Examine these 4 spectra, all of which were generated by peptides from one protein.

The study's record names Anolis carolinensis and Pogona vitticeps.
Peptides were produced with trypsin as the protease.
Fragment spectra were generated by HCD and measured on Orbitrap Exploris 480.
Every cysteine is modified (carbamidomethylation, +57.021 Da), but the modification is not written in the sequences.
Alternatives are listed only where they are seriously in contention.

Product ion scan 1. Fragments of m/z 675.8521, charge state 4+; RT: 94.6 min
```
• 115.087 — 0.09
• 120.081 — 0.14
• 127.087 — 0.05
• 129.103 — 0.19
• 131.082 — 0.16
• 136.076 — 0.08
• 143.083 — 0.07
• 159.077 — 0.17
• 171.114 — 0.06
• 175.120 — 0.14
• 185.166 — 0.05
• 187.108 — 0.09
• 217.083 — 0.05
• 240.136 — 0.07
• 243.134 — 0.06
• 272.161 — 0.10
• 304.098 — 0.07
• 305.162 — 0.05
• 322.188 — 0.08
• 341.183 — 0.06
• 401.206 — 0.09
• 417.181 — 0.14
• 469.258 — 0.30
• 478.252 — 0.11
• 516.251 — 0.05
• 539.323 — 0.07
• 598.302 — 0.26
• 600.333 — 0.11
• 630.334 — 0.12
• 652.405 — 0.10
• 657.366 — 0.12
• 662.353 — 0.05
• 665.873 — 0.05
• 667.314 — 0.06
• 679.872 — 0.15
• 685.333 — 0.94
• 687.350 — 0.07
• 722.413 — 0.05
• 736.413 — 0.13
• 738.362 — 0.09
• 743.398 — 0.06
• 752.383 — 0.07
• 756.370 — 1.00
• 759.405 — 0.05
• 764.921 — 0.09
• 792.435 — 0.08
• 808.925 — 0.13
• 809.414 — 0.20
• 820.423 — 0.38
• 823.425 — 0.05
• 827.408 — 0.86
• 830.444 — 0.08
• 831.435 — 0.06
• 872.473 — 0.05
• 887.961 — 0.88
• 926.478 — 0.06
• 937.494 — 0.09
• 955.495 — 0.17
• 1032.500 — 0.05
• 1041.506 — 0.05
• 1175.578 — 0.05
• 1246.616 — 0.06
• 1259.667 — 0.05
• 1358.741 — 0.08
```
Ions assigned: 175.120 -> y1 +R; 322.188 -> y2 +F; 469.258 -> y3 +F; 598.302 -> y4 +E; 685.333 -> y5 +S; 756.370 -> y6 +A; 827.408 -> y7 +A; 926.478 -> y8 +V; 1041.506 -> y9 +D; 159.077 -> b2 +SA; 272.161 -> b3 +I; 401.206 -> b4 +E; 600.333 -> b6 +KA; 820.423 -> b8 +GY; 1032.500 -> b10 +PD; 1259.667 -> b12 +KV; 630.334 -> b12^2; 1358.741 -> b13 +V; 679.872 -> b13^2; 736.413 -> b14^2 +I; 764.921 -> b15^2 +G; 830.444 -> b16^2 +M; 887.961 -> b17^2 +D; 937.494 -> b18^2 +V; 305.162 -> y2-NH3; 738.362 -> y6-H2O; 131.082 -> a2; 115.087 -> int(AA-CO); 143.083 -> int(AA); 171.114 -> int(IG); 217.083 -> int(SE); 243.134 -> int(IE); 304.098 -> int(GMD); 341.183 -> int(PDK); 417.181 -> int(IGMD); 539.323 -> int(PDKVV); 652.405 -> int(PDKVVI); 120.081 -> F immonium; 136.076 -> Y immonium
Proposed sequence: SAIEKAGYPDKVVIGMDVAASEFFR
Confidence in the match: near certain, 99%

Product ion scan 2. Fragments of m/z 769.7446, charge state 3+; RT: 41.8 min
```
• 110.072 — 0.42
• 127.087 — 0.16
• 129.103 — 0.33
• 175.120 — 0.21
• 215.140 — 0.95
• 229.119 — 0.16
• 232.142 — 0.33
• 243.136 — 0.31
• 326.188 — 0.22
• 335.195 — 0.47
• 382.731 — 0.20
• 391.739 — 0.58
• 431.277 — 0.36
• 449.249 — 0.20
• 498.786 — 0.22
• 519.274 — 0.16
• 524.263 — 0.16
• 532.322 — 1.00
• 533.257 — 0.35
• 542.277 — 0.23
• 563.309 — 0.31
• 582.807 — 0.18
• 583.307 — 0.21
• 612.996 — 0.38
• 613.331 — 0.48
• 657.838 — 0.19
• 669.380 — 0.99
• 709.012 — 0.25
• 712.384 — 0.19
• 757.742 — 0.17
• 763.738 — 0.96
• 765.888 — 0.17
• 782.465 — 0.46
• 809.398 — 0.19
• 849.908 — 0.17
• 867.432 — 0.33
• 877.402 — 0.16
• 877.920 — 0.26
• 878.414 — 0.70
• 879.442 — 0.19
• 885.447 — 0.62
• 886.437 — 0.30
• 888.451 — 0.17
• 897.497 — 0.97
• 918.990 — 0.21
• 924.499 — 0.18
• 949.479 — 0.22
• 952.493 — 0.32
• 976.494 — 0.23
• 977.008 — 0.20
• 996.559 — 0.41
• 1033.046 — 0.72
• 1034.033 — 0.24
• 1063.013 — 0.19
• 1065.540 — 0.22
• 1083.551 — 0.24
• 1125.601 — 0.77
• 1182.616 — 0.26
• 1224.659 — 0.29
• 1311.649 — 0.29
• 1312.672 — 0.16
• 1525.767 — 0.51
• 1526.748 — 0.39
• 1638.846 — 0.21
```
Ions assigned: 175.120 -> y1 +R; 232.142 -> y2 +G; 431.277 -> y4 +AK; 532.322 -> y5 +T; 669.380 -> y6 +H; 335.195 -> y6^2; 782.465 -> y7 +L; 391.739 -> y7^2; 897.497 -> y8 +D; 449.249 -> y8^2; 996.559 -> y9 +V; 498.786 -> y9^2; 1125.601 -> y10 +E; 563.309 -> y10^2; 1224.659 -> y11 +V; 918.990 -> y17^2; 976.494 -> y18^2 +D; 1033.046 -> y19^2 +L; 243.136 -> b2 +EI; 885.447 -> b8; 1083.551 -> b10 +PT; 542.277 -> b10^2; 1182.616 -> b11 +V; 1311.649 -> b12 +E; 1525.767 -> b14 +VD; 1638.846 -> b15 +L; 888.451 -> b16^2 +H; 326.188 -> y6-H2O^2; 382.731 -> y7-H2O^2; 867.432 -> b8-H2O; 1065.540 -> b10-H2O; 582.807 -> b11-H2O^2; 583.307 -> b11-NH3^2; 879.442 -> b16-H2O^2; 215.140 -> a2; 763.738 -> precursor-H2O^3; 229.119 -> int(LD); 110.072 -> H immonium
Proposed sequence: EILDSRGNPTVEVDLHTAKGR
Confidence in the match: near certain, 99%

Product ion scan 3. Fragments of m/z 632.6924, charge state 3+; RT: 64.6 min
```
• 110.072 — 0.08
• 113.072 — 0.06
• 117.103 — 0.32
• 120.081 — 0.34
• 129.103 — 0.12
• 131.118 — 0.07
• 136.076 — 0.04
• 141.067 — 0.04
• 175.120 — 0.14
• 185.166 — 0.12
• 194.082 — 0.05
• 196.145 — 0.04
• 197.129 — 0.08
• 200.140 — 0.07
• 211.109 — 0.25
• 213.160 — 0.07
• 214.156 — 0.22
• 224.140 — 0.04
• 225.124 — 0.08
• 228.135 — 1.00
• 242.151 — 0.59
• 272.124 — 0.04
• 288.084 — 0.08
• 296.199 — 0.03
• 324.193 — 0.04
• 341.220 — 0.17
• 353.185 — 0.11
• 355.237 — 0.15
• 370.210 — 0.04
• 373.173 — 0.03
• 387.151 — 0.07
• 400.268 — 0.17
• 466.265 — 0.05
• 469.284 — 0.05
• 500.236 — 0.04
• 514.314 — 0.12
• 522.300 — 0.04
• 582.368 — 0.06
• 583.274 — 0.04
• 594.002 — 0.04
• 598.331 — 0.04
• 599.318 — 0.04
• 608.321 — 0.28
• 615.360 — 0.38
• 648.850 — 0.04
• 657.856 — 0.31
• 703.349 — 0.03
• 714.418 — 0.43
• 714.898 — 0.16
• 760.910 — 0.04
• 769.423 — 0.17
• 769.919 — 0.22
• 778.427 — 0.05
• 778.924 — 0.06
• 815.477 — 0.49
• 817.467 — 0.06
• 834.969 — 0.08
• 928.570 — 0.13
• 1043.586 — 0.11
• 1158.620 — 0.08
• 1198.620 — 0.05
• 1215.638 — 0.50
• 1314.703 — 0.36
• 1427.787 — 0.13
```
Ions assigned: 175.120 -> y1 +R; 400.268 -> y3 +PK; 514.314 -> y4 +N; 615.360 -> y5 +T; 815.477 -> y7 +TV; 928.570 -> y8 +L; 1043.586 -> y9 +D; 522.300 -> y9^2; 1158.620 -> y10 +D; 1215.638 -> y11 +G; 608.321 -> y11^2; 1314.703 -> y12 +V; 657.856 -> y12^2; 1427.787 -> y13 +I; 778.427 -> y14^2 +Q; 834.969 -> y15^2 +I; 228.135 -> b2 +VQ; 341.220 -> b3 +I; 469.284 -> b4 +Q; 582.368 -> b5 +I; 598.331 -> y5-NH3; 1198.620 -> y11-NH3; 599.318 -> y11-H2O^2; 648.850 -> y12-H2O^2; 769.423 -> y14-H2O^2; 769.919 -> y14-NH3^2; 211.109 -> b2-NH3; 324.193 -> b3-NH3; 200.140 -> a2; 185.166 -> int(IV-CO); 213.160 -> int(IV); 214.156 -> int(QI-CO); 242.151 -> int(QI); 272.124 -> int(VGD); 288.084 -> int(GDD); 355.237 -> int(IQI); 370.210 -> int(QIQ); 387.151 -> int(VGDD); 778.924 -> y14^2 iso1
Proposed sequence: VQIQIVGDDLTVTNPKR
Confidence in the match: near certain, 99%

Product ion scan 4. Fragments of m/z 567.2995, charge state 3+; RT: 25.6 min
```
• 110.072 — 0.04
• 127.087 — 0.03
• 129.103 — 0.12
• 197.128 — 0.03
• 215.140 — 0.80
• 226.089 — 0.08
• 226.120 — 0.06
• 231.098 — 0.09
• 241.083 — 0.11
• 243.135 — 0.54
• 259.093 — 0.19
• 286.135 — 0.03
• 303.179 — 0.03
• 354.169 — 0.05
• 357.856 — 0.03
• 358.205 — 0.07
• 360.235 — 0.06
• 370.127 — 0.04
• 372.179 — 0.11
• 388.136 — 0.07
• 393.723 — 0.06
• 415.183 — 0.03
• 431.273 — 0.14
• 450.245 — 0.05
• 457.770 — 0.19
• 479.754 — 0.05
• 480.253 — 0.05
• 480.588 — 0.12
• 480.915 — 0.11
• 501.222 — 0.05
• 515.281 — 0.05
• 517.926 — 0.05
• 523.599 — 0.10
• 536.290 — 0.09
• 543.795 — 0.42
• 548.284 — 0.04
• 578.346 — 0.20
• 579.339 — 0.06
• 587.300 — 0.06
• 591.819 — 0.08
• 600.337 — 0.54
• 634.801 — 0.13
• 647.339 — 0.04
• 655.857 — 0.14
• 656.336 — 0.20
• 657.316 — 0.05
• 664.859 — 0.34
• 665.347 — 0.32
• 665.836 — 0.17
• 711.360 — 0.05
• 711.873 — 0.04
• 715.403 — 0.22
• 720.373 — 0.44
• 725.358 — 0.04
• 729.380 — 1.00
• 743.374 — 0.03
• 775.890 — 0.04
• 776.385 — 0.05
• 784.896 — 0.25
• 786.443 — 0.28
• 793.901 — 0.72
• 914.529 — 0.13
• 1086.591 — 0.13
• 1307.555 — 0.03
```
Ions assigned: 360.235 -> y3 +GRK; 431.273 -> y4 +A; 578.346 -> y5 +F; 715.403 -> y6 +H; 358.205 -> y6^2; 786.443 -> y7 +A; 393.723 -> y7^2; 914.529 -> y8 +K; 457.770 -> y8^2; 515.281 -> y9^2 +D; 1086.591 -> y10 +G; 543.795 -> y10^2; 600.337 -> y11^2 +L; 664.859 -> y12^2 +E; 729.380 -> y13^2 +E; 793.901 -> y14^2 +E; 243.135 -> b2 +IE; 372.179 -> b3 +E; 501.222 -> b4 +E; 129.103 -> y1-H2O; 591.819 -> y11-NH3^2; 655.857 -> y12-H2O^2; 720.373 -> y13-H2O^2; 784.896 -> y14-H2O^2; 354.169 -> b3-H2O; 215.140 -> a2; 231.098 -> int(EE-CO); 241.083 -> int(EE-H2O); 259.093 -> int(EE); 370.127 -> int(EEE-H2O); 388.136 -> int(EEE); 415.183 -> int(ELGD); 110.072 -> H immonium
Proposed sequence: IEEELGDKAHFAGRK
Confidence in the match: near certain, 99%

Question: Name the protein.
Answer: Beta-enolase (ENO3, A0ABM5EJR9, Pogona vitticeps).

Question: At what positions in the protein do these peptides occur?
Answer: EILDSRGNPTVEVDLHTAKGR (10-30), SAIEKAGYPDKVVIGMDVAASEFFR (229-253), VQIQIVGDDLTVTNPKR (311-327), IEEELGDKAHFAGRK (413-427).

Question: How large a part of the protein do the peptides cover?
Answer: The covered part amounts to 78 of 434 residues (18%).